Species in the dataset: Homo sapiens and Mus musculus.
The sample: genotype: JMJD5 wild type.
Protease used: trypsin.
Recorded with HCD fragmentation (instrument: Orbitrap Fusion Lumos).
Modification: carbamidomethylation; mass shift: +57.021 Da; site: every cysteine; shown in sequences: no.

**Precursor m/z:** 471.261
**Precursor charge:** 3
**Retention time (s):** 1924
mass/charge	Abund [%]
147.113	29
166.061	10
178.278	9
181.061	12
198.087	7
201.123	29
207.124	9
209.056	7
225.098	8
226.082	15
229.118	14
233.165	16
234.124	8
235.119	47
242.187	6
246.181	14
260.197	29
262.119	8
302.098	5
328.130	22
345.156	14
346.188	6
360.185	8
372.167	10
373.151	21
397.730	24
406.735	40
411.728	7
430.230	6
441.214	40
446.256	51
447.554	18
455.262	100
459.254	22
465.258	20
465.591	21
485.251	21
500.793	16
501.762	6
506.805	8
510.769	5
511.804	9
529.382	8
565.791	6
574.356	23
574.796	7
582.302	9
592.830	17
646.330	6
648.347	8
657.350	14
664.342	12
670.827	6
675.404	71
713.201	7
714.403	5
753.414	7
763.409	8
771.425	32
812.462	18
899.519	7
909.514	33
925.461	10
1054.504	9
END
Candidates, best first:
- QNFIPHTSLQVK (99%)
Modified residues: none; Chemical formula: C64H102N18O18; Intensity explained: 62%; Cleavages seen: 8 of 11; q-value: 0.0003; Protein match: Retroelement silencing factor 1 (RESF1, Q9HCM1); Organism: Homo sapiens; Precursor neutral mass: 1410.761 Da; Order not fixed by the main ion series: Q1-F3, L9-Q10
Peak annotations: 147.113 y1, 201.123 int(SL), 207.124 int(PH-CO), 225.098 b2-H2O, 226.082 b2-NH3, 234.124 int(NF-CO), 235.119 int(PH), 246.181 y2, 262.119 int(NF), 360.185 b6-H2O^2+, 372.167 b3-H2O, 373.151 b3-NH3, 397.730 y7-H2O^2+, 406.735 y7^2+, 430.230 int(TSLQ), 446.256 y8-H2O^2+, 455.262 y8^2+, 465.258 precursor-H2O^3+, 465.591 precursor-H2O^3+ M+1, 485.251 b4-H2O, 510.769 b9-H2O^2+, 511.804 y9^2+, 574.356 y5, 574.796 b10-H2O^2+, 582.302 b5-H2O, 664.342 int(PHTSLQ), 675.404 y6, 812.462 y7, 909.514 y8, 925.461 b8